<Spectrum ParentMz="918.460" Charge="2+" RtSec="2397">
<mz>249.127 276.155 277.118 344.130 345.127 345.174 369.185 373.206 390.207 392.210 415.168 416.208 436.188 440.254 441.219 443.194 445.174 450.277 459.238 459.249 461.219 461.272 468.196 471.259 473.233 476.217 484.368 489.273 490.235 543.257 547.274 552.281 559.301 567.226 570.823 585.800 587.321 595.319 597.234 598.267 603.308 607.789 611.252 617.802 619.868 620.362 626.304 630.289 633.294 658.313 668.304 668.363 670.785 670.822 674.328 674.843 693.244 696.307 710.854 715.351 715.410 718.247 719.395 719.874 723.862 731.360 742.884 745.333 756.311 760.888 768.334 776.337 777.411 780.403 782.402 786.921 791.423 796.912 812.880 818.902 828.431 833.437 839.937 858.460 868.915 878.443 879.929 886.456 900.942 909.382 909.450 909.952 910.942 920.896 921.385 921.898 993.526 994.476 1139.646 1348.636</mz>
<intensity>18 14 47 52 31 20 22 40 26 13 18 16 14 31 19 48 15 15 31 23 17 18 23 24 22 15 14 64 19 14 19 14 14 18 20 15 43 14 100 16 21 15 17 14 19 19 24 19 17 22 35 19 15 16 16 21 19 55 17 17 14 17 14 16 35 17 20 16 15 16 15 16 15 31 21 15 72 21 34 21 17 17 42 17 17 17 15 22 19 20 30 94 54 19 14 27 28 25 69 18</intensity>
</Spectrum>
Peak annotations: 276.155 -> y2 +EK | 373.206 -> y3 +P | 858.460 -> y7 | 674.328 -> y11++ | 723.862 -> y12++ +V | 780.403 -> y13++ +I | 277.118 -> b2 +EF | 390.207 -> b3 +I | 489.273 -> b4 +V | 603.308 -> b5 +N | 715.351 -> y12-NH3++ | 471.259 -> b4-H2O | 249.127 -> a2 | 909.450 -> precursor-H2O++ | 909.952 -> precursor-NH3++
Top hit: EFIVNPYDDEKLPEK
Estimated probability: 95%
Modifications: none; Calculated mass: 1834.8989 Da; Bond coverage: 7 of 14; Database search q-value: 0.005; Measured neutral mass: 1834.905 Da; Order taken from the database: E1-F2, P6-D8, D9-L12, E14-K15

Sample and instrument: The sample was prepared from Phocaeicola dorei CL02T00C15. Conditions of this sample: strain: CL02T00C15; medium: SAB+ broth. Digestion enzyme: trypsin. Recorded on timsTOF Pro.